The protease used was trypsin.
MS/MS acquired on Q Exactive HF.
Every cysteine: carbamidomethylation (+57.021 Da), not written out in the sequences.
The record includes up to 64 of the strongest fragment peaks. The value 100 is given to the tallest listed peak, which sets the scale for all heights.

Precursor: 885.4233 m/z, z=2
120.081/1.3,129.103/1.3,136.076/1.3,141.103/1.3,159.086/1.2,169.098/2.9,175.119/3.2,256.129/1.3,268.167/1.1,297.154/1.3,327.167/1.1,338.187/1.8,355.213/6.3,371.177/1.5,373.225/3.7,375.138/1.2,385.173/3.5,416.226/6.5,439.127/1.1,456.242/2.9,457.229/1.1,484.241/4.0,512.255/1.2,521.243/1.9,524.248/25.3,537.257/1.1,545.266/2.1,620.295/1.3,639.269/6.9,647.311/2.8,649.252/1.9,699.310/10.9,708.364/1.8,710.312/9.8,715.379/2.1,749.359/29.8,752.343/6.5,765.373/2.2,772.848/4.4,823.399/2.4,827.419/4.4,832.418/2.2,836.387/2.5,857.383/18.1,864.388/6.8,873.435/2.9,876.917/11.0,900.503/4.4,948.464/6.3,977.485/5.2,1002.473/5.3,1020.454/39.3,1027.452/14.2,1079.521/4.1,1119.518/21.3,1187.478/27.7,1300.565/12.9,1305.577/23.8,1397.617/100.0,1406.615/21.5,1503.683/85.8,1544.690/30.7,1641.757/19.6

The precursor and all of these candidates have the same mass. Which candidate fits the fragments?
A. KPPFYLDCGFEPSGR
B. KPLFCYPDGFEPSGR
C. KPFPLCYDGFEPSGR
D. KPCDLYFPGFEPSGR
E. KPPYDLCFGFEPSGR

Candidate C. Matched b and y fragment ions: 8 for A, 8 for B, 13 for C, 7 for D and 7 for E.

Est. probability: 99%
Fragment assignments: y12 at 1397.617, y13 at 1544.690, y7 at 749.359, y10 at 1187.478, y9 at 1027.452, y11 at 1300.565, precursor-NH3(2+) at 876.917, y12(2+) at 699.310, y8 at 864.388, y4 at 416.226, b3-H2O at 355.213, y13(2+) at 772.848, b3 at 373.225, y1 at 175.119, y5 at 545.266, int(PLC) at 371.177, Y immonium at 136.076, F immonium at 120.081, int(CYD) at 439.127
Further peaks fit a co-eluting peptide: APVPTGEVYFADSFDR, 2+, precursor 885.93. Ions: b2 at 169.098, b3 at 268.167, y4 at 524.248, y6 at 710.312, y7 at 857.383, y9 at 1119.518, y11 at 1305.577, y13 at 1503.683